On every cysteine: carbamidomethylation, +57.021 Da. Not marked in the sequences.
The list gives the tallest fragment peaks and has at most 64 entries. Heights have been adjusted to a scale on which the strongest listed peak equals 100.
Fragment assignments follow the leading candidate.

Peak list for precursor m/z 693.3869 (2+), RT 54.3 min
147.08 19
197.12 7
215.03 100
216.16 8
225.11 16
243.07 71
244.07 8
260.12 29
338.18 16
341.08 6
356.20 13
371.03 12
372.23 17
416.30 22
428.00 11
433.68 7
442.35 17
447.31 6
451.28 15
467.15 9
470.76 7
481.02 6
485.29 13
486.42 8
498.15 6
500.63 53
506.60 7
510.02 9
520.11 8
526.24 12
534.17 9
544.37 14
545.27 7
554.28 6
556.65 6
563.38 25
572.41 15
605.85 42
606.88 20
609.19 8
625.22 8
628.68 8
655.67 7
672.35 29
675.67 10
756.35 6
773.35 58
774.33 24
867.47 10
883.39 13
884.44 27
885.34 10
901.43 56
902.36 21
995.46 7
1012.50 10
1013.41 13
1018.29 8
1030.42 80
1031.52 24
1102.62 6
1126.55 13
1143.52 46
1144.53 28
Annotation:
y(1)	147.08
y(2)	260.12
y(4)	416.30
y(5)	544.37
y(6)	672.35
y(7)	773.35
y(8)	901.43
y(8)++	451.28
y(9)	1030.42
y(10)	1143.52
y(10)++	572.41
y(11)++	628.68
b(2)	243.07
b(3)	356.20
b(4)	485.29
b(10)	1126.55
y(5)-H2O	526.24
y(7)-NH3	756.35
y(8)-H2O	883.39
y(8)-NH3	884.44
y(8)-H2O++	442.35
y(9)-H2O	1012.50
y(10)-H2O++	563.38
b(2)-H2O	225.11
b(3)-H2O	338.18
b(4)-H2O	467.15
a(2)	215.03
y(7) iso1	774.33
y(8)-NH3 iso1	885.34
y(8) iso1	902.36
y(9) iso1	1031.52
y(10) iso1	1144.53
Top hit: EILEQTQQGVLK
P(correct): 99%
Mods: none
Chemical formula: C60H104N16O21
Explained intensity: 71%
Bonds covered: 10 of 11
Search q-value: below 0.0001
Species: Filifactor alocis
Order not fixed by the main ion series: G9-V10

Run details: The biological source of the sample is Filifactor alocis. Conditions of this sample: material: cells; medium: fastidious anaerobe agar; time: 3 days; extract: tryptic digest (PreOmics iST). Digested with trypsin. Instrument: Orbitrap Fusion, HCD. The fragment scans are low resolution (about ±0.5 m/z).